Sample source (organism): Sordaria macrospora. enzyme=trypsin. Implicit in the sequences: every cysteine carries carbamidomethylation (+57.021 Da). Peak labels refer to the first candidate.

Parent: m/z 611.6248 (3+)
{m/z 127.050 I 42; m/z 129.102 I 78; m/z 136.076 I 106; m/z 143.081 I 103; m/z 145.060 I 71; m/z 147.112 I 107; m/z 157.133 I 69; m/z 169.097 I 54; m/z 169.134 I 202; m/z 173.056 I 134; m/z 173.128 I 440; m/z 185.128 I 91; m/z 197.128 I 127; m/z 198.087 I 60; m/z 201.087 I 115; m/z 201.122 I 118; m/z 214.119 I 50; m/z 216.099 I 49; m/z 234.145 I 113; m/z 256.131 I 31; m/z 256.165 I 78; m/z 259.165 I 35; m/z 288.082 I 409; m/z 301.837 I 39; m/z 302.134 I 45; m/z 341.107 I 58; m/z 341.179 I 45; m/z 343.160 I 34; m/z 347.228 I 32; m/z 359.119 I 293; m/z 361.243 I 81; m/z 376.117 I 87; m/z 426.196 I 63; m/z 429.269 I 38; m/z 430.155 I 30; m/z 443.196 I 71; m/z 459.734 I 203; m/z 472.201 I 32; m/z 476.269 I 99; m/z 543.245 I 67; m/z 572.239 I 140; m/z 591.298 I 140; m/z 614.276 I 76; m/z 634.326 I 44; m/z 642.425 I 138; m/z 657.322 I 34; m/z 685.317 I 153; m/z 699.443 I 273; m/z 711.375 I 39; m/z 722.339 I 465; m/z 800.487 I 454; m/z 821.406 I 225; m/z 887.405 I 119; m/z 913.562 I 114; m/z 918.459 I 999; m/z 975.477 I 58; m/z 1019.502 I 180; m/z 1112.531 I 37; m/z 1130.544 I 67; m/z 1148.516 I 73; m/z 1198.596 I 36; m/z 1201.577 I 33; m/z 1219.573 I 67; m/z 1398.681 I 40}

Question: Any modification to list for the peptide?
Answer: Yes, modified as follows: deamidation on N1.

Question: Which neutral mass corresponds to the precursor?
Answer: First m/z − 1.00728, then × 3: 1831.853 Da.

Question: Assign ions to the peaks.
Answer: 147.112 -> y1; 234.145 -> y2; 347.228 -> y3; 476.269 -> y4; 591.298 -> y5; 722.339 -> y6; 821.406 -> y7; 918.459 -> y8; 459.734 -> y8^2+; 1019.502 -> y9; 1219.573 -> y11; 173.056 -> b2; 288.082 -> b3; 359.119 -> b4; 472.201 -> b5; 543.245 -> b6; 614.276 -> b7; 685.317 -> b8; 129.102 -> y1-H2O; 1130.544 -> y10-H2O; 1201.577 -> y11-H2O; 341.107 -> b4-H2O; 145.060 -> a2; 657.322 -> a8; 143.081 -> internal AA; 157.133 -> internal AI-CO; 169.134 -> internal PV-CO; 173.128 -> internal LS-CO; 185.128 -> internal AI; 197.128 -> internal PV; 201.087 -> internal AE; 201.122 -> internal LS; 214.119 -> internal AAA; 256.165 -> internal AIA; 302.134 -> internal AET; 343.160 -> internal AAAE; 376.117 -> internal MDE; 443.196 -> internal PVMD; 572.239 -> internal PVMDE

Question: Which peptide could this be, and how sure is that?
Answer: N[Deamidated]GDAIAAAETPVMDELSK
ID confidence: 0.98
Not ruled out: -

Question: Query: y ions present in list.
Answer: y1, y2, y3, y4, y5, y6, y7, y8, y9 and y11.

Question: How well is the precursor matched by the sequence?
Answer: Compared with the calculated m/z (611.6243), the error amounts to +0.9 ppm.

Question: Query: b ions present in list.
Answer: b2, b3, b4, b5, b6, b7 and b8.

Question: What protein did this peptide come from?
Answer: 2,3-bisphosphoglycerate-independent phosphoglycerate mutase (SMACR_03693, A0A8S9A4J1), residues 25 to 42.